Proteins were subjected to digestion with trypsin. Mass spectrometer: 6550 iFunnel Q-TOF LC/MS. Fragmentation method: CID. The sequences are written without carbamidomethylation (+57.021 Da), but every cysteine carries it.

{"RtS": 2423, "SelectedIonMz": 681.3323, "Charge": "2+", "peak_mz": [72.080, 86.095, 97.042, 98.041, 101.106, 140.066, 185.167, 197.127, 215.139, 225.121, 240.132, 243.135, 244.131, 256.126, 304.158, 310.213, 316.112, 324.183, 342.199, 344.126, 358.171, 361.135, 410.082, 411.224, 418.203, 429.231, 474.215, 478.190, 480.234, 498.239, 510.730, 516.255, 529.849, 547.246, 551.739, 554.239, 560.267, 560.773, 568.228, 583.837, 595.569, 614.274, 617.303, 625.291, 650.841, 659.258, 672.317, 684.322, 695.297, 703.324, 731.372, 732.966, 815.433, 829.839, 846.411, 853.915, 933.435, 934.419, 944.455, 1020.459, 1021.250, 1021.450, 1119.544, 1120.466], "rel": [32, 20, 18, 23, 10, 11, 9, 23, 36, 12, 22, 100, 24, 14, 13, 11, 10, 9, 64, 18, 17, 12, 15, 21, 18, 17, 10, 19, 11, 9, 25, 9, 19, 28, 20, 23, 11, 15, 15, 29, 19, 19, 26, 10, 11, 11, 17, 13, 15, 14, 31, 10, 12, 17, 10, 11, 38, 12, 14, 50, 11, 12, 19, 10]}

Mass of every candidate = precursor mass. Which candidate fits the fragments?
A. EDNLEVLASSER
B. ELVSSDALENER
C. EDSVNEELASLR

Answer: B
The number of matched b and y ions is 1 for A, 14 for B and 0 for C.

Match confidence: near certain, 99%
Fragment ions: {"243.135": "b2+", "342.199": "b3+", "1020.459": "y9+", "933.435": "y8+", "215.139": "a2+", "72.080": "Imm-V", "731.372": "y6+", "547.246": "y4+", "510.730": "y9++", "411.224": "b4-H2O+", "86.095": "Imm-L/I", "1119.544": "y10+", "418.203": "y3+", "672.317": "precursor-H2O++", "429.231": "b4+", "560.773": "y10++ M+1", "944.455": "b9+", "684.322": "b7-H2O+", "304.158": "y2+", "361.135": "int(SSDA)", "225.121": "b2-H2O+", "560.267": "y10++", "846.411": "y7+"}